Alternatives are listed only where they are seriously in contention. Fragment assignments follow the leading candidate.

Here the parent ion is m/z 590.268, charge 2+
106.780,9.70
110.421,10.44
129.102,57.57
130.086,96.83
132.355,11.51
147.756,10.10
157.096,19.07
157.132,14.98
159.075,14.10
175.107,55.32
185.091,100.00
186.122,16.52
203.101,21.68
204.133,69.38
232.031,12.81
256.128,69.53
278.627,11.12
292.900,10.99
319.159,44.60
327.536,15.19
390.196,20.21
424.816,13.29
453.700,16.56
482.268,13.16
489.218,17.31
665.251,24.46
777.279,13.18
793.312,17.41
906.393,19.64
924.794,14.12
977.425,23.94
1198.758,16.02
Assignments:
185.091,b(2)-H2O
130.086,y(1)-NH3
256.128,b(3)-H2O
204.133,y(2)
129.102,y(1)-H2O
175.107,a(2)
319.159,y(3)
665.251,y(6)
977.425,y(9)
203.101,b(2)
390.196,y(4)
906.393,y(8)
793.312,y(7)
489.218,y(9) 2+
453.700,y(8) 2+
186.122,y(2)-H2O
Peptide call: TTALQC[+57.0215]DADGK
Match probability: 0.99
Close rivals: none in contention
Formula: C46H78N14O20S | Calculated monoisotopic mass: 1178.5238 Da | Matched intensity: 76% | Bonds covered: 7 of 10 | Measured neutral mass: 1178.521 Da

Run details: This one is from Brugia malayi. Sample details: material: whole worms; time: adult female; treatment: PNGase F deglycosylation in 18O water; extract: total tryptic peptides (no enrichment). The sample was digested using trypsin. Mass spectrometer: Q Exactive. Fragmentation method: HCD.